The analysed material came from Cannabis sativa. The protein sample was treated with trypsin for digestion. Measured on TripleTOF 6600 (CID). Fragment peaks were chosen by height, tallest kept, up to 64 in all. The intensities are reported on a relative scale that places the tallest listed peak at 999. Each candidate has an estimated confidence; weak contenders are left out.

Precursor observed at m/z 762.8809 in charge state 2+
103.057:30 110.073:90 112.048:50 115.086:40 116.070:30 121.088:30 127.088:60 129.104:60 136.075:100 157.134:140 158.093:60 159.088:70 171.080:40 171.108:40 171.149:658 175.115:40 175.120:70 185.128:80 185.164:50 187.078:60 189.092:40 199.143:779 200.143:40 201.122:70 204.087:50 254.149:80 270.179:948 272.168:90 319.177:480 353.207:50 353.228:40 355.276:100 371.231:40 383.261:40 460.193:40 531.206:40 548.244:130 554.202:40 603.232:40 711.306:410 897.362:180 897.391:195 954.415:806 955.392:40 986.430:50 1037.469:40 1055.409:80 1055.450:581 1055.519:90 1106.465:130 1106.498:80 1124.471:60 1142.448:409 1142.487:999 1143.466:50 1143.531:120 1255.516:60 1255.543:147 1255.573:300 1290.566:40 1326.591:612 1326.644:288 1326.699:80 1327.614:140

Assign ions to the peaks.
175.120	y1 +R
319.177	y3 +GS
548.244	y5 +ND
711.306	y6 +Y
897.391	y7 +W
954.415	y8 +G
1055.450	y9 +T
1142.487	y10 +S
1255.573	y11 +L
1326.591	y12 +A
199.143	b2 +VV
270.179	b3 +A
383.261	b4 +L
158.093	y1-NH3
531.206	y5-NH3
1124.471	y10-H2O
171.149	a2
157.134	internal AL-CO
185.128	internal AL
201.122	internal LS
371.231	internal VALS
136.075	Imm-Y

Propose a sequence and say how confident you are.
VVALSTGWYNDGSR, probability 99%

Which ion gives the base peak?
m/z 1142.487, ion y10, the last 10 residues (STGWYNDGSR), charge 1+.